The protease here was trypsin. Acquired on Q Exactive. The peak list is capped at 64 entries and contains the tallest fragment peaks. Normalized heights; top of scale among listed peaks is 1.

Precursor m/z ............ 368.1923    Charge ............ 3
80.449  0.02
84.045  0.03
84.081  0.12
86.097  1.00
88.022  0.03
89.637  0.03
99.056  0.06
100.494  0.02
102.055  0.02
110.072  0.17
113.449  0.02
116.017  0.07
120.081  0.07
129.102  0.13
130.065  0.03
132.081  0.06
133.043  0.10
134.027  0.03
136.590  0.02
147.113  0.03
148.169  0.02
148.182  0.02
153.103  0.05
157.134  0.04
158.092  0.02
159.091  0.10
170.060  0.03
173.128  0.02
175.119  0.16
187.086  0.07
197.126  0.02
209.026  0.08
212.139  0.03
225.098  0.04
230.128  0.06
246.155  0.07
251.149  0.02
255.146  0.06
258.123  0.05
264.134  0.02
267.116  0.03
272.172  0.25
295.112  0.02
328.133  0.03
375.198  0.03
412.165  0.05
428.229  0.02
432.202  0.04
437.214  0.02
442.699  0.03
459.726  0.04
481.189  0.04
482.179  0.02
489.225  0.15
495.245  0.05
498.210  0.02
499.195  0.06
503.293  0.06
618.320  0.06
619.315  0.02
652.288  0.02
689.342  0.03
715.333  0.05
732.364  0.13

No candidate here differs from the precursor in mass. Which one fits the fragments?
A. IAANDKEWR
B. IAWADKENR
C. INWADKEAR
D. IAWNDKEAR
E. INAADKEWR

(D)
Matched b and y fragment ions: 3 for A, 4 for B, 6 for C, 8 for D and 2 for E.

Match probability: 99%
Fragment ions: 84.045 [immonium E-H2O] | 84.081 [immonium K-NH3] | 86.097 [immonium L/I] | 102.055 [immonium E] | 157.134 [a2] | 158.092 [y1-NH3] | 159.091 [immonium W] | 175.119 [y1] | 230.128 [int AW-CO] | 246.155 [y2] | 258.123 [int AW] | 375.198 [y3] | 459.726 [y7 2+] | 495.245 [y8 2+] | 503.293 [y4] | 618.320 [y5] | 715.333 [y6-NH3] | 732.364 [y6]